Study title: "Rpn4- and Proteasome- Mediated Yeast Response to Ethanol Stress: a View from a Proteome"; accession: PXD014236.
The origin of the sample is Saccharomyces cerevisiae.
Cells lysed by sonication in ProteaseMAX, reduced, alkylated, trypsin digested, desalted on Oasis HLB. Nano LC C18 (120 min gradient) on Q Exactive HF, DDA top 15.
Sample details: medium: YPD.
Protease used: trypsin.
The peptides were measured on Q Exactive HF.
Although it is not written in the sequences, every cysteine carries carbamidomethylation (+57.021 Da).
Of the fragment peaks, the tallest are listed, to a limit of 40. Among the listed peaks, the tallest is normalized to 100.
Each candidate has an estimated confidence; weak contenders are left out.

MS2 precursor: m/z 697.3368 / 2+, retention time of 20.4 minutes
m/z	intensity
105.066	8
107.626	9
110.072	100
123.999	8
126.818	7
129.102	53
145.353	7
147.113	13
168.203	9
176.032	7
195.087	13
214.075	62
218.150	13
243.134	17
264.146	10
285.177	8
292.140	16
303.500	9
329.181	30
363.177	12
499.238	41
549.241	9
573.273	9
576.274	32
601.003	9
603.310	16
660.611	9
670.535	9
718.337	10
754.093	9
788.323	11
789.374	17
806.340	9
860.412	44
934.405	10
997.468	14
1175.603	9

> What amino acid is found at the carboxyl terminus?
Lysine (K)

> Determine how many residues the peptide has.
Length: 13 residues.

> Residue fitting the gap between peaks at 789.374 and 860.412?
The gap comes to 71.038. The residue that fits is alanine (A), residue mass 71.037.

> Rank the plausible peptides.
LEPGHAADQEQAK [confident, 99%]

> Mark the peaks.
147.113 → y1
218.150 → y2
603.310 → y5
718.337 → y6
789.374 → y7
860.412 → y8
997.468 → y9
499.238 → y9^2
576.274 → y11^2
243.134 → b2
129.102 → y1-H2O
329.181 → y3-NH3
195.087 → int GH
292.140 → int PGH
363.177 → int PGHA
549.241 → int PGHAAD
110.072 → imm H

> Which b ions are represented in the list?
b2.

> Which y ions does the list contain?
y1, y2, y5, y6, y7, y8, y9 and y11.

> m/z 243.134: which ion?
Identity of m/z 243.134: b2 - the first 2 residues (LE), charge 1+.